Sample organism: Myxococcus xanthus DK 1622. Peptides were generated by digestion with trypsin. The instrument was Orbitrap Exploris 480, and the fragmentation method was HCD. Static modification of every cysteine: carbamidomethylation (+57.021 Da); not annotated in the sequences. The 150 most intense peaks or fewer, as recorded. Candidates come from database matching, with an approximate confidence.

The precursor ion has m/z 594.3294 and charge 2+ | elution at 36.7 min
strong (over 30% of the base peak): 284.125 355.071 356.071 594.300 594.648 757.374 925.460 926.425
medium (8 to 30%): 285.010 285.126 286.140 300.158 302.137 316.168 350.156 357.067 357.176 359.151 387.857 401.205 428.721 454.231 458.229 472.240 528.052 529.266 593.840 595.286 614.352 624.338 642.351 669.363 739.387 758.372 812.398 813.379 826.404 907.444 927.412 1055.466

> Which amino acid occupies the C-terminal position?
Leucine or isoleucine (L/I).

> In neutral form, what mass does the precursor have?
The calculation (m/z − 1.00728) × 2 returns 1186.644 Da.

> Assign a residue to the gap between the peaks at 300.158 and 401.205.
The step is 101.047; threonine (T) has residue mass 101.048 and matches it.

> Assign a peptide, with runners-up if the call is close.
LADTAGLDVSLL (almost certain)

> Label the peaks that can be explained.
300.158 = b3; 401.205 = b4; 472.240 = b5; 529.266 = b6; 642.351 = b7; 757.374 = b8; 454.231 = b5-H2O; 624.338 = b7-H2O; 925.460 = b10-H2O; 614.352 = a7; 284.125 = DVS-H2O internal; 286.140 = GLD internal; 302.137 = DVS internal; 357.176 = AGLD internal; 285.126 = DVS-H2O internal isotope; 758.372 = b8 isotope

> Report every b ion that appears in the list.
b3, b4, b5, b6, b7 and b8.